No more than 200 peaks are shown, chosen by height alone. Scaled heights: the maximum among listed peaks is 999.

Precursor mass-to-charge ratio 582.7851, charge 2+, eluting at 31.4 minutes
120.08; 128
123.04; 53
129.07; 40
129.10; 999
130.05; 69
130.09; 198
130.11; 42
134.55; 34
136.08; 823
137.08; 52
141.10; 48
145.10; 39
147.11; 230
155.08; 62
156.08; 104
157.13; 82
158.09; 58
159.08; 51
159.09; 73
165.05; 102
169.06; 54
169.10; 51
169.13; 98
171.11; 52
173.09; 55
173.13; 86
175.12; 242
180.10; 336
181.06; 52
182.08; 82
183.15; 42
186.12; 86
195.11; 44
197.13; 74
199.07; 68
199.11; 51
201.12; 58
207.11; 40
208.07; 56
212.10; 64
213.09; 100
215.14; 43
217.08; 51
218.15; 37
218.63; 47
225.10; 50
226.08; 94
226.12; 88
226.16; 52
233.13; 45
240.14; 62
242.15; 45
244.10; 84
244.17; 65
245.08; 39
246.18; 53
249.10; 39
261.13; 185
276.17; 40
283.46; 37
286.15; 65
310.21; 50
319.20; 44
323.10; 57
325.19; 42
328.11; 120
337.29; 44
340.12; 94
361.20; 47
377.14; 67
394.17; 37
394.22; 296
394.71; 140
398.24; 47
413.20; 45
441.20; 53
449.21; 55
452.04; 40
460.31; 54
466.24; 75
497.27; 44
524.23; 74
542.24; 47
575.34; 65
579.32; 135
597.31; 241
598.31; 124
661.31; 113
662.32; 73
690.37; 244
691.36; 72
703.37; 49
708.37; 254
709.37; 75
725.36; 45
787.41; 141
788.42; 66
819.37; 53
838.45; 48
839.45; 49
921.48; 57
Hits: {"ENNVELYQR": "very strong, 99%"}
Formula: C49H77N15O18; Monoisotopic mass: 1163.5571 Da; Mass error: -1.2 ppm; Cleavages seen: 5 of 8; Neutral mass: 1163.556 Da
Identified fragments: immonium Y = 136.08, immonium Y iso1 = 137.08, y1-NH3 = 158.09, y1 = 175.12, b2-H2O = 226.08, b2 = 244.10, y2-NH3 = 286.15, b3-H2O = 340.12, y3-NH3 = 449.21, y3 = 466.24, y4 = 579.32, y5-H2O = 690.37, y5 = 708.37, y5 iso1 = 709.37, y7 = 921.48

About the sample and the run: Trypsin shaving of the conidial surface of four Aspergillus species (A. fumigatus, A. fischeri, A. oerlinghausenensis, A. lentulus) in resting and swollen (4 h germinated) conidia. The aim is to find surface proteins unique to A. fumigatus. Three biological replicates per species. Conditions of this sample: material: conidial surface peptides (trypsin shaving); medium: potato dextrose agar. Proteolytic enzyme: trypsin. The instrument used was Q Exactive HF.